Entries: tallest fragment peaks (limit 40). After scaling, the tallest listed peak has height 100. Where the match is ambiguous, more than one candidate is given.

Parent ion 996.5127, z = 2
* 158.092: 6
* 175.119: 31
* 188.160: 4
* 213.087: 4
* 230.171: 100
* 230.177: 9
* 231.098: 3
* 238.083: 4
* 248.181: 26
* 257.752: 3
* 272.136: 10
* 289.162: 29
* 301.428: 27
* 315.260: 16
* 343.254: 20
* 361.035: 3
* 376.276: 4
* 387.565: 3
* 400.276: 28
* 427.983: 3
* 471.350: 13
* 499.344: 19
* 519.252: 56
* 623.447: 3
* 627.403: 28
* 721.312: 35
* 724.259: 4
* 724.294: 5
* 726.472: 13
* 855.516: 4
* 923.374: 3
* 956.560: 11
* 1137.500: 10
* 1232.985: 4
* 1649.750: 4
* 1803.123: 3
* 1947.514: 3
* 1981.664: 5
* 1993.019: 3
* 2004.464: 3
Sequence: [TMT6plex]-IGVQVETISDSDTENR - confident
Mods: a TMT 6/10/11-plex tag on the N-terminus
Calculated mass: 1991.0010 Da
Mass error: +4.9 ppm
Share of listed intensity explained: 79%
Bond coverage: 12 of 15
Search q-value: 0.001
Source protein: Disks large-associated protein 3 (Dlgap3, Q6PFD5)
Protein positions: 633-648
Precursor neutral mass: 1991.011 Da
Termini: one end was not made by the enzyme
What each peak is:
intact tag 230.171
y4 519.252
y6 721.312
y1 175.119
y2 289.162
b2 400.276
b4 627.403
b1 343.254
b3 499.344
a1 315.260
a3 471.350
b5 726.472
b7 956.560
y2-NH3 272.136
y10 1137.500
y1-NH3 158.092
y15 1649.750
int(ET-H2O) 213.087
b6 855.516
y8 923.374
int(ET) 231.098

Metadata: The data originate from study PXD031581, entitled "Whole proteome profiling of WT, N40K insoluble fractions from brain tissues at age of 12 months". Biological source: Mus musculus. Sample conditions: run type: fraction series; material: hippocampus; time: 12 months of age; extract: RIPA-insoluble fraction (8 M urea, 2% SDS); tmt mix: wild type and N40K transgenic; fraction: 34. The digestion used trypsin. Instrument: Q Exactive HF (fragmentation by HCD).